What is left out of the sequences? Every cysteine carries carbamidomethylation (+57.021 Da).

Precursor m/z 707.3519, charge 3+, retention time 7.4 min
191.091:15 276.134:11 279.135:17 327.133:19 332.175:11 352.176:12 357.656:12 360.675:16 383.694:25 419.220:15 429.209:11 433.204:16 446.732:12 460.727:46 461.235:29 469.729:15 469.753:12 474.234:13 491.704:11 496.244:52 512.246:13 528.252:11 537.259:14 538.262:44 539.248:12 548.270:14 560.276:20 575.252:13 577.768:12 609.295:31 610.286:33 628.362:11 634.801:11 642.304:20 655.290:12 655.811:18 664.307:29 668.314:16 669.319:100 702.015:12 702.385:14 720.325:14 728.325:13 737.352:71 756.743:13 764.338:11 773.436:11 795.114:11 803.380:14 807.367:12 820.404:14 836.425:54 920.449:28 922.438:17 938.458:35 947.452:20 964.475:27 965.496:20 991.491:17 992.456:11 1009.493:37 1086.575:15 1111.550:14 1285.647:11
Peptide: IPQSENPATAFQVQANNYK, probability 0.90
PTMs: none; Theoretical neutral mass: 2119.0334 Da; Error: +0.2 ppm; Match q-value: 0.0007; Protein match: Endo-1,4-beta-xylanase Z (xynZ, P10478); Organism: Acetivibrio thermocellus; Observed mass: 2119.034 Da
Annotated peaks:
  669.319 b6
  737.352 y6
  836.425 y7
  538.262 y4
  1009.493 b10
  938.458 b9
  609.295 y5
  920.449 b9-H2O
  964.475 y8
  947.452 y8-NH3
  991.491 b10-H2O
  720.325 y6-NH3
  1111.550 y9
  537.259 b5-H2O
  474.234 y8-NH3++
  276.134 int FQ
  992.456 b10-NH3

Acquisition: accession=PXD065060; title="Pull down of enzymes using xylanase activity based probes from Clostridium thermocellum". The sample was taken from Acetivibrio thermocellus DSM 2360. The sample: strain: DSM 2360; material: secretome; medium: MTC medium with cellobiose. Digest: trypsin. Data were collected on timsTOF HT.